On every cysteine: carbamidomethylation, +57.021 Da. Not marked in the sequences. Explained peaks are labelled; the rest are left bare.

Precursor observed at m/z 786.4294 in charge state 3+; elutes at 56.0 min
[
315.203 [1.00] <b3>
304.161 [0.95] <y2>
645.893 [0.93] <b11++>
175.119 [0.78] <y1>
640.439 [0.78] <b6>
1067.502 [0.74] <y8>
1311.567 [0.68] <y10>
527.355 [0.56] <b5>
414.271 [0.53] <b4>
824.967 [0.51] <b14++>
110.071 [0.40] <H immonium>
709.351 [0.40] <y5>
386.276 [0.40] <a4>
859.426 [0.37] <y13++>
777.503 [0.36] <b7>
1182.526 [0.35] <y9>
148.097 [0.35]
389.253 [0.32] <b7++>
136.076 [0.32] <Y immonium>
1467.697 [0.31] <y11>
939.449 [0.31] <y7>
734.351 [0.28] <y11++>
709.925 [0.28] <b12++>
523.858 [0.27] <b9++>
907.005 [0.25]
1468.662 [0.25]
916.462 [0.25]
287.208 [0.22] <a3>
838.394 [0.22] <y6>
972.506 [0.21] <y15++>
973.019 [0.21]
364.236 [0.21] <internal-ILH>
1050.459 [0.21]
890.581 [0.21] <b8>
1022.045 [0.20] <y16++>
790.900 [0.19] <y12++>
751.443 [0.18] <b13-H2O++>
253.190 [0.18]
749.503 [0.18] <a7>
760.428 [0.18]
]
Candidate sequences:
- GTK[+28.0313]VILHLK[+28.0313]EDQTEYLEER | 0.85
Modified residues: dimethylation on K3 and dimethylation on K9
Share of listed intensity explained: 88%
Cleavages seen: 14 of 18
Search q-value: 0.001
Observed mass: 2356.266 Da
Residues whose order the peaks leave open: G1-K3, Y15-E17

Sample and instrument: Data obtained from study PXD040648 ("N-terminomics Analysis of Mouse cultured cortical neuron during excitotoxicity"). The sample material stems from Mus musculus. Experimental condition: strain: C57BL/6; material: primary cortical neurons (embryonic, 7 days in vitro); medium: neurobasal medium with B27; extract: N-terminal peptide enrichment (TAILS); fraction: fraction 2. Protease: trypsin. Note that the data were acquired on LTQ Orbitrap with HCD fragmentation.